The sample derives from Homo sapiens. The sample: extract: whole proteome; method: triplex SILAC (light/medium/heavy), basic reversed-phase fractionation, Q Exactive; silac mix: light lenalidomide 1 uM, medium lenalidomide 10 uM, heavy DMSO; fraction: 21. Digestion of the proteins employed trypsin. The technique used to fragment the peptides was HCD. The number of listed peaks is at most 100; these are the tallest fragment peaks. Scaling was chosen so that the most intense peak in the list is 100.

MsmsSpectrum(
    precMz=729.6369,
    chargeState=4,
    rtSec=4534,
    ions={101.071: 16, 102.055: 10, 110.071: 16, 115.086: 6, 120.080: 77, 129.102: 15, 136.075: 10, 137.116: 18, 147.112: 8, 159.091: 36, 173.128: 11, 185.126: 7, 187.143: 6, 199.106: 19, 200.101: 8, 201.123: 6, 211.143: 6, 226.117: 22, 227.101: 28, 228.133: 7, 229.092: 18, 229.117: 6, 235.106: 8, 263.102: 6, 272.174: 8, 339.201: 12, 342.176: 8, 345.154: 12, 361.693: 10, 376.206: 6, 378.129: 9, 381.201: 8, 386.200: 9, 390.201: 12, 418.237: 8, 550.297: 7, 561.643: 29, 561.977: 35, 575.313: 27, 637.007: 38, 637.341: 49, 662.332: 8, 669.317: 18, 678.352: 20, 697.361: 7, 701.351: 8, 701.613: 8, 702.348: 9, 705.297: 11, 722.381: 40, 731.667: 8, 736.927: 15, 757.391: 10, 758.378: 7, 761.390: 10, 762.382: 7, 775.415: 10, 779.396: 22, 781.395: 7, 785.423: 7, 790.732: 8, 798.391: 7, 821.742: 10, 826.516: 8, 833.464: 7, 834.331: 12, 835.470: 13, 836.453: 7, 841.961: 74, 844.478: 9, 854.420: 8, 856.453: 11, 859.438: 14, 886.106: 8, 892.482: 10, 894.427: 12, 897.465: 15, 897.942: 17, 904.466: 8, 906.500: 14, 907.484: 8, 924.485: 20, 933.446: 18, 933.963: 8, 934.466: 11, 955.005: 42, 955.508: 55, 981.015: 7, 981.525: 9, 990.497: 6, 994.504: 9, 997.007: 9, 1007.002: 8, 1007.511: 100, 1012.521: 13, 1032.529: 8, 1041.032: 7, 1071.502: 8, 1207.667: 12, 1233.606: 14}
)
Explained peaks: 1007.51 is b9, 120.08 is imm. F, 841.96 is y15²⁺, 637.34 is y17³⁺ isotope, 722.38 is y6, 637.01 is y17³⁺, 561.98 is y15³⁺ isotope, 561.64 is y15³⁺, 227.10 is int PE, 575.31 is y5, 226.12 is int PQ, 779.40 is b7, 678.35 is b6, 199.11 is int PE-CO, 669.32 is int PNQTLD, 110.07 is imm. H, 101.07 is imm. Q, 129.10 is y1-H2O, 906.50 is y8, 1233.61 is b11, 1012.52 is y18²⁺, 835.47 is y7, 390.20 is y3, 1207.67 is y11, 339.20 is b3, 173.13 is int LS-CO, 761.39 is b7-H2O, 102.06 is imm. E, 892.48 is b8, 361.69 is y6²⁺, 997.01 is b18-NH3²⁺, 147.11 is y1, 1032.53 is b19-NH3²⁺, 418.24 is y7²⁺, 762.38 is b7-NH3, 185.13 is int AL, 798.39 is b14²⁺, 550.30 is b5, 1041.03 is b19²⁺, 201.12 is int LS, 211.14 is b2, 229.12 is int LD
Candidates, best first:
* IPQPNQTLDPEPQHLSLTALFGKQDK | 0.98
Molecular formula: C130H207N35O41
Precursor error: -0.1 ppm
Backbone bonds with an ion: 16 of 25
Protein match: mRNA-decapping enzyme 1B (DCP1B, Q8IZD4)
Position in protein: 212-237
Measured neutral mass: 2914.518 Da